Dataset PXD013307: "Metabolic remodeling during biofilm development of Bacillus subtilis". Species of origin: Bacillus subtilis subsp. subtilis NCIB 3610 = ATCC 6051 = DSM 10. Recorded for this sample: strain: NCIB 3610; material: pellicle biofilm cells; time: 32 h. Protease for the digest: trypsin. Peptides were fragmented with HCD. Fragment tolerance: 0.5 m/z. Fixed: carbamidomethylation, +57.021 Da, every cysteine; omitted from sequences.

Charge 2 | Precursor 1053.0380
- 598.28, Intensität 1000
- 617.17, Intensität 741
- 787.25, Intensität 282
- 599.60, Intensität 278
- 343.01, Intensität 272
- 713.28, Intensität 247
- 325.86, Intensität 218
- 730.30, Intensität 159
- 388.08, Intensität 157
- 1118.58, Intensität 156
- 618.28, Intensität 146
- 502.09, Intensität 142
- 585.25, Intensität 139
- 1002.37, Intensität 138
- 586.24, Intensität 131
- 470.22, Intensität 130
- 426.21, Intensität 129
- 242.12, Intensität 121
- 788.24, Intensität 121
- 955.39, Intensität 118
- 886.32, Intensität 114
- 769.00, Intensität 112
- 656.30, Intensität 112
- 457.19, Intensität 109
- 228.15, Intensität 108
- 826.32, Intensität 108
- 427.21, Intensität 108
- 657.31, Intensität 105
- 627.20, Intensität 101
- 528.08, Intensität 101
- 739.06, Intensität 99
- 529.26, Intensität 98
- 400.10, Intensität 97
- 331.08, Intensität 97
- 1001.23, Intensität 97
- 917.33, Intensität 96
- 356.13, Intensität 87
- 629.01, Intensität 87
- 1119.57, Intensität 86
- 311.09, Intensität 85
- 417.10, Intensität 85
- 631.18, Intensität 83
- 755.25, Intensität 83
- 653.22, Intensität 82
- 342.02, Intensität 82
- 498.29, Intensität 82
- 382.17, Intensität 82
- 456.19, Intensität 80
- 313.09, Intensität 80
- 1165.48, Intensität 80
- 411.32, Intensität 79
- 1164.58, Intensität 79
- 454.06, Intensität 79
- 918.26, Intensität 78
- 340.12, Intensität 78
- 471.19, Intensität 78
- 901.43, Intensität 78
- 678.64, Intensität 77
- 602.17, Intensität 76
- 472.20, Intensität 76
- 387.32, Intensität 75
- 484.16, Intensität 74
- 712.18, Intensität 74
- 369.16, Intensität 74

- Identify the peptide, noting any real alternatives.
  (-17.03)-QYLNDLGISYEIDPNLVR (99%)

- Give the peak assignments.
  369.16 = y3-H2O, 387.32 = y3, 388.08 = b3, 502.09 = b4, 598.28 = y5, 617.17 = b5, 618.28 = b5 isotope, 712.18 = b6-H2O, 713.28 = y6, 730.30 = b6, 787.25 = b7, 788.24 = b7 isotope, 826.32 = y7, 955.39 = y8, 1118.58 = y9, 1119.57 = y9 isotope

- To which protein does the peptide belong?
  Histidine--tRNA ligase (hisS, O32039), residues 241 to 258.

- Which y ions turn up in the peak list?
  y3, y5, y6, y7, y8 and y9.

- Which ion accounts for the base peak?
  Identity of m/z 598.28: y5 - the last 5 residues (PNLVR), charge 1+.